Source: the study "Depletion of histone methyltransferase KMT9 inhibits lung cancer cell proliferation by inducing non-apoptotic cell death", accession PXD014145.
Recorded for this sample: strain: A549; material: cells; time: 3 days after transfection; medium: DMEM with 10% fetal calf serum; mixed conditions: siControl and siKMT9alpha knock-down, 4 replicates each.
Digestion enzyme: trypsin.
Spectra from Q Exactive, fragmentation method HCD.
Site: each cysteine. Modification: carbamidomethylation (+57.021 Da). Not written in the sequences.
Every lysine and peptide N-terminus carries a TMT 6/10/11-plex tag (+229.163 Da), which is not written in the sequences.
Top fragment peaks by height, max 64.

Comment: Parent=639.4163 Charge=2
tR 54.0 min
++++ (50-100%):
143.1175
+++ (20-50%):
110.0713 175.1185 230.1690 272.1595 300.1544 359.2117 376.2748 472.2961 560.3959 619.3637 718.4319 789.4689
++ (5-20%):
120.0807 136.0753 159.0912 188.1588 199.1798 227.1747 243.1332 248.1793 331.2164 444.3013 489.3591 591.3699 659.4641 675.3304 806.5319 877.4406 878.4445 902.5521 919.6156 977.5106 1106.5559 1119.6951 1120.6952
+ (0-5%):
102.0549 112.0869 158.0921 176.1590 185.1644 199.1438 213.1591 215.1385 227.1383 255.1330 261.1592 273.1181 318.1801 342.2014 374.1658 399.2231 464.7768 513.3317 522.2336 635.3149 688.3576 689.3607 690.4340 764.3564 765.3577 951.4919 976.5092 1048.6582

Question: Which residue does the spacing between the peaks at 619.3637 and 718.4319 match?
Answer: Observed difference: 99.0682. Matching residue: valine (V). Residue mass: 99.0684.

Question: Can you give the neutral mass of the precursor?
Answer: Multiplying (m/z − 1.00728) by 2 gives a neutral mass of 1276.818 Da.

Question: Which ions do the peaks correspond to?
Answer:
ion	m/z
immonium E	102.0549
immonium F	120.0807
intact tag	230.1690
internal FVA	318.1801
a1	331.2164
b1	359.2117
y1	376.2748
a2	444.3013
b2	472.2961
y2	489.3591
y3	560.3959
a3	591.3699
b3	619.3637
y4	659.4641
a4	690.4340
b4	718.4319
b5	789.4689
y5	806.5319
b6	902.5521
y6	919.6156

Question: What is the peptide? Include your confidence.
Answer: EIFVAIK
How sure: confident
Alternative assignments: none

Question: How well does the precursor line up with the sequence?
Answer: m/z calculated: 639.4153. Resulting error: +1.6 ppm.

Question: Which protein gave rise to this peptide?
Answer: Ephrin type-B receptor 2 (EPHB2, P29323), residues 647 to 653.

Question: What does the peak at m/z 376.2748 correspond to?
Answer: Identity of m/z 376.2748: y1 - the last residue (K), charge 1+.

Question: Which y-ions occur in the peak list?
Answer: y1, y2, y3, y4, y5 and y6.